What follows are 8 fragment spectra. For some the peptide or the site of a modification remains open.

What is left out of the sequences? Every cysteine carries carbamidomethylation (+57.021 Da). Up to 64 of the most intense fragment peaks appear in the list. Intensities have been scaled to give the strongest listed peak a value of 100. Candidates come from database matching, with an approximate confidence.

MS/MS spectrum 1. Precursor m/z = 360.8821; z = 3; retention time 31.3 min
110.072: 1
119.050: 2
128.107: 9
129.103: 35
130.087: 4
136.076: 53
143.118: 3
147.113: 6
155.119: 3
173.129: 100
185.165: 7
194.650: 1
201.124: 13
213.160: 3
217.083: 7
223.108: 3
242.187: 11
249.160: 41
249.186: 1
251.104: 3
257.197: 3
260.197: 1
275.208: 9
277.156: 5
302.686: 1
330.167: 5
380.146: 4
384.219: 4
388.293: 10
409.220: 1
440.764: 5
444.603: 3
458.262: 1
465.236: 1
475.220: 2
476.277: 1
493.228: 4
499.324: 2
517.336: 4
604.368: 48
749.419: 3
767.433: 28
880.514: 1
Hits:
#1 TVLYSELKK (confident)
Molecular formula: C50H85N11O15
Annotation:
y1 +K: 147.113
y2 +K: 275.208
y3 +L: 388.293
y3++: 194.650
y4 +E: 517.336
y5 +S: 604.368
y5++: 302.686
y6 +Y: 767.433
y6++: 384.219
y7 +L: 880.514
y7++: 440.764
b2 +TV: 201.124
y1-H2O: 129.103
y1-NH3: 130.087
y2-H2O: 257.197
y4-H2O: 499.324
y6-H2O: 749.419
a2: 173.129
int. VL-CO: 185.165
int. VL: 213.160
int. SE: 217.083
int. YS-CO: 223.108
int. LK: 242.187
int. LY-CO: 249.160
int. YS: 251.104
int. LY: 277.156
int. SEL: 330.167
int. YSE: 380.146
int. SELK: 458.262
int. LYSE: 493.228
immonium Y: 136.076

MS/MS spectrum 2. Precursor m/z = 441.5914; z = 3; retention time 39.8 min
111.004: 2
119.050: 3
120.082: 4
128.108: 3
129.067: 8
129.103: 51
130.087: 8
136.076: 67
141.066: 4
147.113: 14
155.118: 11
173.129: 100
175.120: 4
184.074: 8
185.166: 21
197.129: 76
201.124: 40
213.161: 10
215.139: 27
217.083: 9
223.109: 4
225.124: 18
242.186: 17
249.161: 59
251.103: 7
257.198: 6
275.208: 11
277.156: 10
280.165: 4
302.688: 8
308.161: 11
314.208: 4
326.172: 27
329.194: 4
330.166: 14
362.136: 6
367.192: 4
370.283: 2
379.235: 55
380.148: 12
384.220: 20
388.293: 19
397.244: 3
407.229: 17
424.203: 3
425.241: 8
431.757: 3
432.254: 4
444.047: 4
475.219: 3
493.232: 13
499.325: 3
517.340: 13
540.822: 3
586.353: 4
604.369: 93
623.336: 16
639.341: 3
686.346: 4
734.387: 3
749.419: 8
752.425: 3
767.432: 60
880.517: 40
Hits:
#1 ELTVLYSELKK (confident)
Molecular formula: C61H103N13O19
Annotation:
y1 +K: 147.113
y2 +K: 275.208
y3 +L: 388.293
y4 +E: 517.340
y5 +S: 604.369
y5++: 302.688
y6 +Y: 767.432
y6++: 384.220
y7 +L: 880.517
y9++ +TV: 540.822
y1-H2O: 129.103
y1-NH3: 130.087
y2-H2O: 257.198
y3-H2O: 370.283
y4-H2O: 499.325
y5-H2O: 586.353
y6-H2O: 749.419
y7-H2O++: 431.757
b2-H2O: 225.124
b3-H2O: 326.172
b4-H2O: 425.241
a2: 215.139
int. TV-CO: 173.129
int. VL-CO: 185.166
int. TV: 201.124
int. VL: 213.161
int. SE: 217.083
int. YS-CO: 223.109
int. LK: 242.186
int. LY-CO: 249.161
int. YS: 251.103
int. LY: 277.156
int. LTV: 314.208
int. SEL: 330.166
int. YSE-H2O: 362.136
int. YSE: 380.148
int. LYSE: 493.232
immonium Y: 136.076

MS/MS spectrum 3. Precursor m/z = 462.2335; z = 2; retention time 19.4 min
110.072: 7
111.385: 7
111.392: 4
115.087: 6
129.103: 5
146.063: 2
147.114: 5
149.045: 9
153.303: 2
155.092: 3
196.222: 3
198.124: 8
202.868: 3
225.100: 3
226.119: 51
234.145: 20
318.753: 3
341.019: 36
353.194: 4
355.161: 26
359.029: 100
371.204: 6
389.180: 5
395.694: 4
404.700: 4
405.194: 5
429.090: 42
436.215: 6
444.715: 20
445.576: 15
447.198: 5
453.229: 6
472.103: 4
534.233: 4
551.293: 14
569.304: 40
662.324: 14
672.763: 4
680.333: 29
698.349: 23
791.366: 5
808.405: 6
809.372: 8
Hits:
#1 PQEPTHSK (confident)
Molecular formula: C39H62N12O14
Annotation:
y1 +K: 147.114
y2 +S: 234.145
y3 +H: 371.204
y5 +PT: 569.304
y6 +E: 698.349
b2 +PQ: 226.119
b3 +E: 355.161
b7++: 389.180
y1-H2O: 129.103
y3-H2O: 353.194
y5-H2O: 551.293
y6-H2O: 680.333
y7-H2O: 808.405
y7-NH3: 809.372
y7-H2O++: 404.700
y7-NH3++: 405.194
a2: 198.124
parent-H2O++: 453.229
int. HS: 225.100
immonium H: 110.072

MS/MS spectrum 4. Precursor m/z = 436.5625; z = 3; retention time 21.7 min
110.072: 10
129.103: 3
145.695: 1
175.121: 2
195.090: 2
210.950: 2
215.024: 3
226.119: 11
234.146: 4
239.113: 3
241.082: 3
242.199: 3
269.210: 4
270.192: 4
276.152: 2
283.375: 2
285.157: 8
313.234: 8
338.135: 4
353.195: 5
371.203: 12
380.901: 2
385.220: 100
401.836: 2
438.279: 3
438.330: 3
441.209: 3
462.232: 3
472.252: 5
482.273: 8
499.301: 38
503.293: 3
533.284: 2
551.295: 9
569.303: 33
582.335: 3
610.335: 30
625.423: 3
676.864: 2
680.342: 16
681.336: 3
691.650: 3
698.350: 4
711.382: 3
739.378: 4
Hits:
#1 RIDPQEPTHSK (confident)
Molecular formula: C55H90N18O19
Annotation:
y2 +SK: 234.146
y3 +H: 371.203
y4 +T: 472.252
y5 +P: 569.303
y5++: 285.157
y6 +E: 698.350
y8++ +PQ: 462.232
b2 +RI: 270.192
b3 +D: 385.220
b4 +P: 482.273
b5 +Q: 610.335
b6 +E: 739.378
y1-H2O: 129.103
y3-H2O: 353.195
y5-H2O: 551.295
y5-H2O++: 276.152
y6-H2O: 680.342
a2: 242.199
a5: 582.335
a6: 711.382
int. PQ: 226.119
int. TH: 239.113
immonium H: 110.072

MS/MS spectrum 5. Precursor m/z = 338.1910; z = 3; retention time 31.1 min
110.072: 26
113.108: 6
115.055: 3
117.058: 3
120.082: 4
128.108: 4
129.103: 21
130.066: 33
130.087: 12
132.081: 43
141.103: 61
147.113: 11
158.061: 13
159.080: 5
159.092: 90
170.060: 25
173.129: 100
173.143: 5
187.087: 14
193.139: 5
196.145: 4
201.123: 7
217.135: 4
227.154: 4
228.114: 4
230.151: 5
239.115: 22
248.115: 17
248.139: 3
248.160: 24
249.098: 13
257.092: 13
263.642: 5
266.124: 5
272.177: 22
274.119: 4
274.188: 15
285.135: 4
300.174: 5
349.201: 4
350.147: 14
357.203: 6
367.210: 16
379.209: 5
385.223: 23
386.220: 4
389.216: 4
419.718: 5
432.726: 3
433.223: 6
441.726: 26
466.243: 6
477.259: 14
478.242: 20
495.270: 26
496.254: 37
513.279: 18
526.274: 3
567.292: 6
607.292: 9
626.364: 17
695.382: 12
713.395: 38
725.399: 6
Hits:
#1 IWSIQHTK (confident)
Molecular formula: C47H73N13O12
Annotation:
y1 +K: 147.113
y2 +T: 248.160
y3 +H: 385.223
y4 +Q: 513.279
y5 +I: 626.364
y6 +S: 713.395
y6++: 357.203
b2 +IW: 300.174
y1-H2O: 129.103
y1-NH3: 130.087
y2-H2O: 230.151
y3-H2O: 367.210
y4-H2O: 495.270
y4-NH3: 496.254
y4-H2O++: 248.139
y6-H2O: 695.382
y7-NH3++: 441.726
a2: 272.177
int. SI-CO: 173.129
int. SI: 201.123
int. HT: 239.115
int. QH: 266.124
int. WS: 274.119
int. IQH: 379.209
int. SIQH: 466.243
immonium H: 110.072
immonium W: 159.092

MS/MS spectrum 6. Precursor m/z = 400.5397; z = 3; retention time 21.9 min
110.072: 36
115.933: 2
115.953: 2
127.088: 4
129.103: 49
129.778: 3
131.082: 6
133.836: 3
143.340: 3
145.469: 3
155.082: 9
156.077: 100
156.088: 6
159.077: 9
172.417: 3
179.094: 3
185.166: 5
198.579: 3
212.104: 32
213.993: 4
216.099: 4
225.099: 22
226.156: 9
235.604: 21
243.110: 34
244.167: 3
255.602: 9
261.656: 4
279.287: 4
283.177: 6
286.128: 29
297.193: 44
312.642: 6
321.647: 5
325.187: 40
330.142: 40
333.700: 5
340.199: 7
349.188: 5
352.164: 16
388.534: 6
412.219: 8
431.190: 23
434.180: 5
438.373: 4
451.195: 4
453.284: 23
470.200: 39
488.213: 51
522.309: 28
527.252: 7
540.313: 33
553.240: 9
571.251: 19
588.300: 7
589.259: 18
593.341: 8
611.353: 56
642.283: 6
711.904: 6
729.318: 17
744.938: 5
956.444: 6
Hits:
#1 KPGGLSATGTSSH (confident)
Molecular formula: C49H82N16O19
Annotation:
y1 +H: 156.077
y2 +S: 243.110
y3 +S: 330.142
y4 +T: 431.190
y4++: 216.099
y5 +G: 488.213
y6 +T: 589.259
b2 +KP: 226.156
b3 +G: 283.177
b4 +G: 340.199
b5 +L: 453.284
b6 +S: 540.313
b7 +A: 611.353
y2-H2O: 225.099
y5-H2O: 470.200
y5-H2O++: 235.604
y6-H2O: 571.251
y6-H2O++: 286.128
y7-H2O: 642.283
y7-H2O++: 321.647
y8-H2O: 729.318
y11-H2O: 956.444
y12-H2O++: 527.252
b6-H2O: 522.309
b6-H2O++: 261.656
b7-H2O: 593.341
int. PG-CO: 127.088
int. SA-CO: 131.082
int. PG: 155.082
int. SA: 159.077
int. PGG: 212.104
int. PGGL: 325.187
int. PGGLS: 412.219
immonium H: 110.072

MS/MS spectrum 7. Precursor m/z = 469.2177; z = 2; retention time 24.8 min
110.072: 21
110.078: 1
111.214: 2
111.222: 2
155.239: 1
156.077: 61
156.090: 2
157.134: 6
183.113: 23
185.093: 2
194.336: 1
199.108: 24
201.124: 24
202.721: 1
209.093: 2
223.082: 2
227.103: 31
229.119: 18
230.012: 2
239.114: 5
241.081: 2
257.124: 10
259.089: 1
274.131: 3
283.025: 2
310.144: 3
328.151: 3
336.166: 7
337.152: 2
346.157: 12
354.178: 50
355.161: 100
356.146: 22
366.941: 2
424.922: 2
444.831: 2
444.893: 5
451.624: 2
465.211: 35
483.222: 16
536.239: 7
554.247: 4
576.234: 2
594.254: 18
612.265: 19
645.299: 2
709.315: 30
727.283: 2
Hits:
#1 IDPQ(deam)EPTH (confident)
Molecular formula: C40H60N10O16
Annotation:
y1 +H: 156.077
y2 +T: 257.124
y3 +P: 354.178
y4 +E: 483.222
y5 +Q(deam): 612.265
y6 +P: 709.315
y6++: 355.161
b2 +ID: 229.119
y2-H2O: 239.114
y3-H2O: 336.166
y4-H2O: 465.211
y5-H2O: 594.254
y6-H2O++: 346.157
a2: 201.124
int. PT: 199.108
int. PQ(deam): 227.103
int. EPT: 328.151
int. PQ(deam)E: 356.146
int. PQ(deam)EPT: 554.247
immonium H: 110.072

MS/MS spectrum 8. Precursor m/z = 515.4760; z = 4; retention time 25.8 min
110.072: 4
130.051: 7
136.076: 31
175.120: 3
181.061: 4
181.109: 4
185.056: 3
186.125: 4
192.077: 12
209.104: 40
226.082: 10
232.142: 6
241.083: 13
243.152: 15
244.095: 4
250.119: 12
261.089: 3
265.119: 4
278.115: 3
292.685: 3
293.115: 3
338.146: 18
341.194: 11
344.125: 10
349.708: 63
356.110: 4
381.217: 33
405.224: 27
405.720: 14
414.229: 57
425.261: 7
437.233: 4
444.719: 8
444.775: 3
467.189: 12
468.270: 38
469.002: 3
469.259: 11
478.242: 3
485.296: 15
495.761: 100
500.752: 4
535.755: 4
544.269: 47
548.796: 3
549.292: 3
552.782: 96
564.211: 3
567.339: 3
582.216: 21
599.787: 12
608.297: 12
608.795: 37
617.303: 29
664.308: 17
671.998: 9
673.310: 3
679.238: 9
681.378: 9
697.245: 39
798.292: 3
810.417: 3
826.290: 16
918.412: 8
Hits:
#1 AHEEDDEENYEN(deam)VPRVL (possible)
#2 AHEEDDEEN(deam)YENVPRVL (unlikely)
The site of the modification is ambiguous.
Annotation for the leading candidate:
y6++: 349.708
y7++ +E: 414.229
y8++ +Y: 495.761
y9++ +N: 552.782
y10++ +E: 617.303
b2 +AH: 209.104
b3 +E: 338.146
b4 +E: 467.189
b5 +D: 582.216
b6 +D: 697.245
b7 +E: 826.290
y6-NH3++: 341.194
y7-H2O++: 405.224
y7-NH3++: 405.720
y9-NH3++: 544.269
y10-H2O++: 608.297
y10-NH3++: 608.795
y11-NH3++: 673.310
b5-H2O: 564.211
b6-H2O: 679.238
a2: 181.109
a7: 798.292
int. EN-H2O: 226.082
int. EN: 244.095
int. NY-CO: 250.119
int. YE-CO: 265.119
int. NY: 278.115
int. YE: 293.115
immonium H: 110.072
immonium Y: 136.076

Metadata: The sample material stems from Homo sapiens. The data were collected using HCD fragmentation.